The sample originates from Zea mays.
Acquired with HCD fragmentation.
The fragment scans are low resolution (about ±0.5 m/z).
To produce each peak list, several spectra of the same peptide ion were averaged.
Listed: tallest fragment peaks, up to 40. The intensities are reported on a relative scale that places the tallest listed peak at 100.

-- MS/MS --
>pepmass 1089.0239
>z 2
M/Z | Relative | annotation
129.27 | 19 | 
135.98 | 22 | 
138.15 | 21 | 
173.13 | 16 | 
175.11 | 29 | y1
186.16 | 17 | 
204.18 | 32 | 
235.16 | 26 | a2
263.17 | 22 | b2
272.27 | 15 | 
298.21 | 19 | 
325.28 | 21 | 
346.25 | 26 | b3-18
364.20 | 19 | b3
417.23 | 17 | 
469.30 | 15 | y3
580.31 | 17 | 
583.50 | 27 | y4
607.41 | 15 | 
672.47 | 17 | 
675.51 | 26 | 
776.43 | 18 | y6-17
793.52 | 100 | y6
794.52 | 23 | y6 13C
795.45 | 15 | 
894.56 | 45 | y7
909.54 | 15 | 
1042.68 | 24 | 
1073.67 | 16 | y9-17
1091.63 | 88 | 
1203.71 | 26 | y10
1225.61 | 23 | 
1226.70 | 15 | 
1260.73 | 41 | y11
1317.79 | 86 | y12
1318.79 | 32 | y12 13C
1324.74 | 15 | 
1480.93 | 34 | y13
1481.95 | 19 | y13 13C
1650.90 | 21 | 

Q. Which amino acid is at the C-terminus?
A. R, that is, arginine.

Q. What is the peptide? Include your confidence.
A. FDTVSM[Oxidation]YGGLPVTPINMYR (secure)

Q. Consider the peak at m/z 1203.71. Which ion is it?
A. m/z 1203.71 = y10; the last 10 residues (LPVTPINMYR), charge 1+.

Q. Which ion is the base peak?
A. Ion: y6. m/z: 793.52. Corresponds to the last 6 residues (PINMYR), charge 1+.

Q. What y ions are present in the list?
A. y1, y3, y4, y6, y7, y10, y11, y12 and y13.

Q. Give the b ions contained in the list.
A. b2 and b3.